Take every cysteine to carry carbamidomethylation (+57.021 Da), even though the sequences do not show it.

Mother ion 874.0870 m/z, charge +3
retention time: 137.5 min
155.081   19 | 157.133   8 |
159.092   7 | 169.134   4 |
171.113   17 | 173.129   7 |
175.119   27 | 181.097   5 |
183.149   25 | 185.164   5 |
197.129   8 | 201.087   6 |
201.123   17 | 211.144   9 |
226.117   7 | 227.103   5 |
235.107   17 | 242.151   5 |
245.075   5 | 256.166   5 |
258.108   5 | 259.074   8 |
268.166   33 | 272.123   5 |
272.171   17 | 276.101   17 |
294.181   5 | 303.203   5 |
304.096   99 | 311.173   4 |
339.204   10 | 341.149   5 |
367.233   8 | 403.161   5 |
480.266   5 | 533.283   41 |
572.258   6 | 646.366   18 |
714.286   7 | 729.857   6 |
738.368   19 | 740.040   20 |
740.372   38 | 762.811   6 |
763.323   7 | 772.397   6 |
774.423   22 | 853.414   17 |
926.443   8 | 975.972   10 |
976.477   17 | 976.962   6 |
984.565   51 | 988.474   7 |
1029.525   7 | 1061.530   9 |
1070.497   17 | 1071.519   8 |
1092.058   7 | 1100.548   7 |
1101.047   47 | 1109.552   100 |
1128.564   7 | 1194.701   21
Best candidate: DGMVPGIVFGGDNEPLPIQIPFNR and a calcium ion in place of two protons (+37.947 Da), position not fixed by the fragments
Match probability: 40%
Assignments:
175.119 → y1
533.283 → y4
646.366 → y5
774.423 → y6
984.565 → y8
1194.701 → y10
738.368 → y12^2+
926.443 → y16^2+
975.972 → y17^2+
1109.552 → y20^2+
304.096 → b3
403.161 → b4
729.857 → y12-17^2+
1100.548 → y20-18^2+
1101.047 → y20-17^2+
276.101 → a3
155.081 → int(PG)
169.134 → int(VP-28)
171.113 → int(GI)
183.149 → int(PL-28)
197.129 → int(VP)
211.144 → int(PL)
242.151 → int(IQ)
268.166 → int(PGI)
339.204 → int(PIQ)
367.233 → int(VPGI)
976.477 → y17^2+ M+1

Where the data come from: The study covers Alteromonas macleodii and Ruegeria pomeroyi DSS-3. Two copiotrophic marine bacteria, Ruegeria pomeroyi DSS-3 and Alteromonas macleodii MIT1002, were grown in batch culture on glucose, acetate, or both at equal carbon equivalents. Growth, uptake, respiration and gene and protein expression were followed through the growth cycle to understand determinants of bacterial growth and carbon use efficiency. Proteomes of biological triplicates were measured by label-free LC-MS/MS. Sample conditions: strain: DSS-3; material: cells; medium: acetate. Enzyme used for proteolysis: trypsin. The spectra were recorded on Orbitrap Fusion.